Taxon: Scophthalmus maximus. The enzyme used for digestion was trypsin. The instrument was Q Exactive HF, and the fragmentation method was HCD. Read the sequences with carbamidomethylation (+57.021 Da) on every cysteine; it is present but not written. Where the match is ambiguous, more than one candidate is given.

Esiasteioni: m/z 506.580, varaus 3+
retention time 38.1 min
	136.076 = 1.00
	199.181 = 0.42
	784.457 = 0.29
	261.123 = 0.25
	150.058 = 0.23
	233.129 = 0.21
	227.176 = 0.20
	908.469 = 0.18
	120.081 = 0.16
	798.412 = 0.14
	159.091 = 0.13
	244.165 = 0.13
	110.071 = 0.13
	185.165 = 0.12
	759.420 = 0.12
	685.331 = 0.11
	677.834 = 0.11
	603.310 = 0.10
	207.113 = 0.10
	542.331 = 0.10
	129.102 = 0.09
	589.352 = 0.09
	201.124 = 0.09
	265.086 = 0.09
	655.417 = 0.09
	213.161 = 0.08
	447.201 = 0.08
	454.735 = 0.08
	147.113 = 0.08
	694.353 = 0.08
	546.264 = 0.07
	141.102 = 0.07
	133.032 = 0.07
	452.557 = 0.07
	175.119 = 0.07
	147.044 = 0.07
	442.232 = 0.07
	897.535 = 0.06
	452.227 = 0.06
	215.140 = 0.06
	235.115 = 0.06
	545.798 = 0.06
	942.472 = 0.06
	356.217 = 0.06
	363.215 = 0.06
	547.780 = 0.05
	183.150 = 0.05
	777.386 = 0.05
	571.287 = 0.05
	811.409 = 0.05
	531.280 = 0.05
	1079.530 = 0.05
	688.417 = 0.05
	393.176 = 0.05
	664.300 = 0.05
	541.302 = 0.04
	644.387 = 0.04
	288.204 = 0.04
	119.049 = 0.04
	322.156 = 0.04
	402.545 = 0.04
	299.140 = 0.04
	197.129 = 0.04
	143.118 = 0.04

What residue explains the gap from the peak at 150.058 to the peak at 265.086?
The spacing comes out at 115.028. That corresponds to aspartate (D), residue mass 115.027.

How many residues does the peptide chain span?
The peptide is 12 residues long.

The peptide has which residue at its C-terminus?
Methionine, i.e. M.

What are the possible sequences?
  YPYWPHKPIADM, 0.99

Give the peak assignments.
110.071 immonium H, 136.076 immonium Y, 150.058 y(1), 159.091 immonium W, 233.129 a(2), 261.123 b(2), 265.086 y(2), 363.215 internal-PHK, 447.201 internal-PYW, 452.227 y(11)+++, 452.557 y(11)+++ isotope, 454.735 y(8)++, 546.264 y(5), 547.780 y(9)++, 644.387 internal-PHKPIA, 677.834 y(11)++, 811.409 y(7), 908.469 y(8)
Apparently also in the isolation window: LLEIAQVPK [z=2] - 147.113 y(1), 227.176 b(2), 244.165 y(2), 356.217 b(3), 542.331 y(5), 655.417 y(6), 784.457 y(7), 897.535 y(8)